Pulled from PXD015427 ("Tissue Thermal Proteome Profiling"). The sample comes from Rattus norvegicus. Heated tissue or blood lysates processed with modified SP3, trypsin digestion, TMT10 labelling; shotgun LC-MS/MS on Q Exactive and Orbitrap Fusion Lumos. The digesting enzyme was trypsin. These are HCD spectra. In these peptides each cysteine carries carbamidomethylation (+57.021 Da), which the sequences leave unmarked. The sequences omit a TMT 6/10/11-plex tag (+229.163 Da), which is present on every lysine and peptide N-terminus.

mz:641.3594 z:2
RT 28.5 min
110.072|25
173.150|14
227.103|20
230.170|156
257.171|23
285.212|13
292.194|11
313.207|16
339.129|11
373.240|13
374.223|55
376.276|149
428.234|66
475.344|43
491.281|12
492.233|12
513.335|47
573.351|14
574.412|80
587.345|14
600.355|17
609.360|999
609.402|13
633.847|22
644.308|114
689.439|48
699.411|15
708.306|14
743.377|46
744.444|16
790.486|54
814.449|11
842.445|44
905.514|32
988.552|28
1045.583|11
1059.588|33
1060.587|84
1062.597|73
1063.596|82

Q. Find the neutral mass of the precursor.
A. Evaluating 2 × (m/z − 1.00728) gives 1280.704 Da.

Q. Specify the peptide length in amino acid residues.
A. Number of residues: 7.

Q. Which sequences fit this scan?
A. M[+15.9949]DTDVVK (very high, 99%)

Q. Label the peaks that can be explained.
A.
* 376.276 = y1
* 475.344 = y2
* 574.412 = y3
* 689.439 = y4
* 790.486 = y5
* 905.514 = y6
* 492.233 = b2
* 708.306 = b4
* 428.234 = b2-CH4SO
* 644.308 = b4-CH4SO
* 743.377 = b5-CH4SO
* 842.445 = b6-CH4SO
* 609.360 = prec-CH4SO(2+)
* 230.170 = tag ion